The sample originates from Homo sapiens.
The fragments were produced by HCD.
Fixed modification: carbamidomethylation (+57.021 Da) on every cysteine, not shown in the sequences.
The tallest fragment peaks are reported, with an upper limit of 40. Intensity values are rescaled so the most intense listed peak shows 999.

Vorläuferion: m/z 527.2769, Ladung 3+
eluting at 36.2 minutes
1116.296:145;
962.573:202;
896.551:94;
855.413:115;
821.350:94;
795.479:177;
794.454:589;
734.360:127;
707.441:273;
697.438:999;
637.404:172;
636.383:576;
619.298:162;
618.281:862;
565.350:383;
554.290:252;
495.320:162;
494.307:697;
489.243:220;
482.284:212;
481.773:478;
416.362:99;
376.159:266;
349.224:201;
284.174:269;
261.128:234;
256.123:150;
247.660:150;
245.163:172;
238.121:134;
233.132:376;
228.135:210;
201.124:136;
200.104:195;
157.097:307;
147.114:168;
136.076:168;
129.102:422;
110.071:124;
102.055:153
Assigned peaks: 147.114 -> y1, 284.174 -> y2, 494.307 -> y4, 247.660 -> y4^2+, 565.350 -> y5, 636.383 -> y6, 794.454 -> y8, 481.773 -> y10^2+, 261.128 -> b2, 376.159 -> b3, 489.243 -> b4, 618.281 -> b5, 129.102 -> y1-H2O, 855.413 -> b8-H2O, 233.132 -> a2, 102.055 -> imm. E, 110.071 -> imm. H
Assignment: M(ox)LDLEPASAAAPLHK
Conf.: firm, 99%
Other contenders: n/a
Formula: C69H114N18O22S; Matched intensity: 56%; Cleavages seen: 10 of 14; Species: Homo sapiens; Measured neutral mass: 1578.809 Da; Stretches of unproven order: M1-L2, P6-A7, S8-A9, P12-L13